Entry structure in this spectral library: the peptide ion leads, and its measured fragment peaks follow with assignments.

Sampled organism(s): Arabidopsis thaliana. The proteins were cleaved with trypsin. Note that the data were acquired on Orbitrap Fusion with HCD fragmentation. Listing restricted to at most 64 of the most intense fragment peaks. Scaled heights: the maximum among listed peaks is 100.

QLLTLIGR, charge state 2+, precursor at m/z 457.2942
84.044/9 Imm-Q-17
86.096/61 Imm-L/I
125.533/5
129.065/4
134.104/4
169.134/6
175.119/17 y1
181.622/14
187.144/10 int(LT-28)
196.144/58
197.128/34 int(LT-18)
214.155/38 a2
215.115/7 y2-17
215.139/16 int(LT)
220.023/4
224.140/36 b2-18
225.125/7 b2-17
232.140/22 y2
242.150/12 b2
254.431/4
270.903/6
310.212/11
311.369/4
328.197/4 y3-17
337.225/4 b3-18
338.208/7 b3-17
345.225/43 y3
355.233/6 b3
421.243/17
439.258/7 b4-17
448.290/46 precursor-18^2
559.357/86 y5
654.430/5 y6-18
656.912/5
672.439/100 y6
785.529/12 y7
Conf.: 0.99

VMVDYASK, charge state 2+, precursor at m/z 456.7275
76.064/7
78.387/7
84.080/14 Imm-K-17
86.096/20
98.802/8
104.053/30 Imm-M
124.341/7
136.075/20 Imm-Y
144.048/7
147.113/14 y1
151.283/7
155.118/97
181.625/29
203.121/100 a2
217.639/8
231.116/22 b2
234.145/30 y2
305.181/18 y3
325.986/7
346.144/9 int(MVD)
378.165/15 int(VDY)
461.118/8
468.247/33 y4
583.272/31 y5
682.343/69 y6
781.387/8
813.386/29 y7
Conf.: 0.99

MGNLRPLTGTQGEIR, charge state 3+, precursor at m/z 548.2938
104.052/27 Imm-M
161.074/3 a2
169.134/3
175.118/12 y1
181.618/3
181.636/6
183.149/4
189.068/4 b2
253.166/3
271.176/4 y2-17
288.202/19 y2
292.659/3 y5-18^2
303.111/6 b3
363.361/2
377.721/4
378.222/4
417.247/3 y3
441.255/5 int(GNLR)
474.266/26 y4
532.630/4
542.956/3
572.293/3 b5
573.302/4
585.301/5 b11^2
586.296/4
602.324/15 y5
606.331/3
614.340/3 y11^2
614.842/7
615.346/8
662.877/3
670.887/3 y12^2
671.386/10
703.371/4 y6
719.405/5
719.896/5
727.906/3 y13^2
728.407/26
729.419/3
734.407/3
739.403/6
747.416/3 y14-18^2
747.914/20
748.410/24
756.417/14 y14^2
756.918/100
760.393/9 y7
761.393/12
761.908/5
782.435/5 b7
784.421/3
861.438/4 y8
862.445/7
865.465/2 b8-18
867.482/3
884.476/3
940.510/2
941.502/8
1042.576/4
1071.575/5 y10
1072.575/11
1073.554/2
1225.642/3
1226.658/4
Conf.: 0.99